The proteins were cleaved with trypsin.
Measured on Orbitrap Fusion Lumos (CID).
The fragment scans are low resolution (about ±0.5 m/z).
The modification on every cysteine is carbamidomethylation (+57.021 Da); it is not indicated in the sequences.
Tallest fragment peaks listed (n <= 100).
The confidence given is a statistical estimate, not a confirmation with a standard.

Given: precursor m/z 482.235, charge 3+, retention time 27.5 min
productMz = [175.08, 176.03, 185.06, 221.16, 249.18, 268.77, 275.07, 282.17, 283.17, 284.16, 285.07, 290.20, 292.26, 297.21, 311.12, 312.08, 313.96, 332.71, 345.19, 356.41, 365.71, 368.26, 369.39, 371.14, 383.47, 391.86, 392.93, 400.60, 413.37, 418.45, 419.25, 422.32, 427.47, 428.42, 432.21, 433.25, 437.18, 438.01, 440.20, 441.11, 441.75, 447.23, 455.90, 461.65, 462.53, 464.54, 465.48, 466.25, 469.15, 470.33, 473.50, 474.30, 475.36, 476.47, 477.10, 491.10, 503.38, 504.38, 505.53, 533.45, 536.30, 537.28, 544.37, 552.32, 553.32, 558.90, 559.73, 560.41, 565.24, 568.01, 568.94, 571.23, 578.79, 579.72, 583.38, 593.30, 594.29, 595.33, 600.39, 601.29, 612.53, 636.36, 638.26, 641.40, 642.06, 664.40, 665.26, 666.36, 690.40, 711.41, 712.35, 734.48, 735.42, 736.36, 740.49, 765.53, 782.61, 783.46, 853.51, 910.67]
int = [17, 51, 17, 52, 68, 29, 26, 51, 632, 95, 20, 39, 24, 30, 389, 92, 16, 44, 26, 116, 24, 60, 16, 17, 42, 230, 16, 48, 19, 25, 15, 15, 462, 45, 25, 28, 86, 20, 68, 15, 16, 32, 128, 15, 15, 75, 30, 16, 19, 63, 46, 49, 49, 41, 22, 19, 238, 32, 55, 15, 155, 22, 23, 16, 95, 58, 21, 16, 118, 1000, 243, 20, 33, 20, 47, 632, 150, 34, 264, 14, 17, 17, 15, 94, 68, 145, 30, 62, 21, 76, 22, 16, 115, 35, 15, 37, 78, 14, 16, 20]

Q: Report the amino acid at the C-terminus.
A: R = arginine.

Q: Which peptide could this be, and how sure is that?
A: YFEGSMGAEAVKR
Estimated confidence: 99%

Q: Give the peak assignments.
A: 283.17 is a2; 311.12 is b2; 440.20 is b3; 441.11 is b3 iso1; 503.38 is y10^2; 568.01 is y11^2; 641.40 is y12^2

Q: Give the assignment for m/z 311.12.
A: The ion b2 accounts for m/z 311.12: the first 2 residues (YF), charge 1+.